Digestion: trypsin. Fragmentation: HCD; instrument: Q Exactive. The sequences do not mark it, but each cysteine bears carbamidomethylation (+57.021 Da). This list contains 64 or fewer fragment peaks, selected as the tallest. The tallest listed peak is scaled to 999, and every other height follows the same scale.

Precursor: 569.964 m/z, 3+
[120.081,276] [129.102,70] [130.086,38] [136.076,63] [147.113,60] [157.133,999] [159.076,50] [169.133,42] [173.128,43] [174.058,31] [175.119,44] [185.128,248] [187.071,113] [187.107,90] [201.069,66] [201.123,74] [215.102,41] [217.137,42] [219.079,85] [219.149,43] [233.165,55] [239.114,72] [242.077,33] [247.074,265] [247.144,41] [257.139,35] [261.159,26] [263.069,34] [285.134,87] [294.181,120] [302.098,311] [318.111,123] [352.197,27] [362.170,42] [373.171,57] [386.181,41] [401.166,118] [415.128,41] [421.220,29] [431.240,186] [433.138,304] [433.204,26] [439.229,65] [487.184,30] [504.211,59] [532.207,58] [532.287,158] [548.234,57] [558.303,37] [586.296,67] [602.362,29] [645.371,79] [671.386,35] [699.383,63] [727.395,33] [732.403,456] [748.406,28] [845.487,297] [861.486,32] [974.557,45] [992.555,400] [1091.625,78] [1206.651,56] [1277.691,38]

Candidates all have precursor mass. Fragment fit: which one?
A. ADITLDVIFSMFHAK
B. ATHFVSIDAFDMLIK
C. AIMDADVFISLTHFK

AIMDADVFISLTHFK, option C.

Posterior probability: 99%
Peak identities:
- 157.13: a(2)
- 732.40: y(6)
- 992.56: y(8)
- 302.10: internal DAD
- 433.14: internal MDAD
- 845.49: y(7)
- 120.08: immonium F
- 247.07: internal MD
- 185.13: b(2)
- 431.24: y(3)
- 532.29: y(4)
- 318.11: internal MDA
- 294.18: y(2)
- 401.17: internal DADV
- 187.07: internal DA
- 187.11: internal DV-28
- 285.13: internal HF
- 219.08: internal MD-28
- 645.37: y(5)
- 1091.63: y(9)
- 201.12: internal IS
- 239.11: internal TH
- 129.10: y(1)-18
- 439.23: internal SLTH
- 147.11: y(1)
- 1206.65: y(10)
- 233.17: internal FI-28
- 159.08: internal DA-28
- 219.15: internal VF-28
- 173.13: internal IS-28
- 362.17: internal DVF
- 247.14: internal VF
- 386.18: internal THF
- 215.10: internal DV
- 1277.69: y(11)
- 130.09: y(1)-17
- 257.14: internal HF-28
- 352.20: internal LTH
- 261.16: internal FI
- 433.20: internal ADVF